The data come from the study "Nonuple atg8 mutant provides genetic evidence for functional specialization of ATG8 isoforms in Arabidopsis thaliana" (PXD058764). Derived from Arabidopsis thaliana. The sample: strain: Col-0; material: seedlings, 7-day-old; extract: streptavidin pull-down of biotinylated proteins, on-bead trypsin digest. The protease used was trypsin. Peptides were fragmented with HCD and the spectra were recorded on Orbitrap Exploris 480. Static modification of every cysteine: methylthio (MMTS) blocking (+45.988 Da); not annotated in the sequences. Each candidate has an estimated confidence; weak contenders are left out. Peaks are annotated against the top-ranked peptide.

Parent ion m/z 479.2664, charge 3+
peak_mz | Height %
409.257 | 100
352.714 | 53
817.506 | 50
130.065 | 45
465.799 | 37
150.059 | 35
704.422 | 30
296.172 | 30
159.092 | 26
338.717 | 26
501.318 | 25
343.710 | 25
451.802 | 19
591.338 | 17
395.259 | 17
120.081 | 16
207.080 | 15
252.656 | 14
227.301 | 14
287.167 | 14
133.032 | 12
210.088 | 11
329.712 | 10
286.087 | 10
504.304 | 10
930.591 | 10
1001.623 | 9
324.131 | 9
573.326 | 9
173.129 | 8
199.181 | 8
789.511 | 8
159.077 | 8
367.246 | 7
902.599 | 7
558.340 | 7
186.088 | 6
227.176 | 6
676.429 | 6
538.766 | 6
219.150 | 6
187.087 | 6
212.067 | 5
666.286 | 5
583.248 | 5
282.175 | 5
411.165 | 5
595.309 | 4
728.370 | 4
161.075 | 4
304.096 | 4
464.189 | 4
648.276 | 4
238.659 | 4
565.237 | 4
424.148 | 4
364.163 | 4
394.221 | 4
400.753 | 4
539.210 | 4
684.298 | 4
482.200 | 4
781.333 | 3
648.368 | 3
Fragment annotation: 150.059 -> y1, 186.088 -> internal-AN, 199.181 -> internal-IL-CO, 207.080 -> y2, 227.176 -> internal-IL, 252.656 -> b4++, 287.167 -> b5-H2O++, 296.172 -> b5++, 304.096 -> y3-NH3, 343.710 -> b6-H2O++, 352.714 -> b6++, 367.246 -> b3, 409.257 -> b7++, 465.799 -> b8++, 501.318 -> b9++, 504.304 -> b4, 558.340 -> b10++, 573.326 -> b5-H2O, 591.338 -> b5, 676.429 -> a6, 704.422 -> b6, 789.511 -> a7, 817.506 -> b7, 902.599 -> a8, 930.591 -> b8, 1001.623 -> b9
Possible identities:
#1 RPIHSILIANNGM	0.99
Modified residues: none; Molecular formula: C62H106N20O17S; Share of listed intensity explained: 62%; Observed mass: 1434.777 Da; Termini: one end was not made by the enzyme; Stretches of unproven order: R1-I3